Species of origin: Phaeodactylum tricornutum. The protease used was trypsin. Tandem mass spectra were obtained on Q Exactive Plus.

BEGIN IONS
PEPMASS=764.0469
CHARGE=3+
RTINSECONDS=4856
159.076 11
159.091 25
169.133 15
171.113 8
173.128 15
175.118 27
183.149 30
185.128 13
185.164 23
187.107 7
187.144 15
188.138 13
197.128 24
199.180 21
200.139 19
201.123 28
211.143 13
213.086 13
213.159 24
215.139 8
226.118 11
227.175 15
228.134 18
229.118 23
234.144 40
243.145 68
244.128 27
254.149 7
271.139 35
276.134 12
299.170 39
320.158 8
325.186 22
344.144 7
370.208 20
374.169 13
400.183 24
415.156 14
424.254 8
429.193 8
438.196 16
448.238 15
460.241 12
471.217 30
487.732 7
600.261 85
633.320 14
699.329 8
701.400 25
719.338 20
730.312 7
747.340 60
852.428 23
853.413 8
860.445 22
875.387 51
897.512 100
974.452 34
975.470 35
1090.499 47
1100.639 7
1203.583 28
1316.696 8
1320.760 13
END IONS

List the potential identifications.
  (+57.02)-IQADDFQVLLDDINNADVSK | high

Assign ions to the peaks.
[(234.144, "y2"), (448.238, "y4"), (633.320, "y6"), (860.445, "y8"), (975.470, "y9"), (1090.499, "y10"), (1203.583, "y11"), (171.113, "b1"), (299.170, "b2"), (370.208, "b3"), (600.261, "b5"), (875.387, "b7"), (974.452, "b8"), (344.144, "internal LDD"), (400.183, "internal NADV"), (415.156, "internal NNAD")]

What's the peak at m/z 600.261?
At m/z 600.261: b5, corresponding to the first 5 residues (IQADD), charge 1+.

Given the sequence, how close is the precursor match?
Using the theoretical m/z of 764.0448, one obtains an error of +2.8 ppm.

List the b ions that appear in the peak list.
b1, b2, b3, b5, b7 and b8.

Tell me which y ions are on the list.
y2, y4, y6, y8, y9, y10 and y11.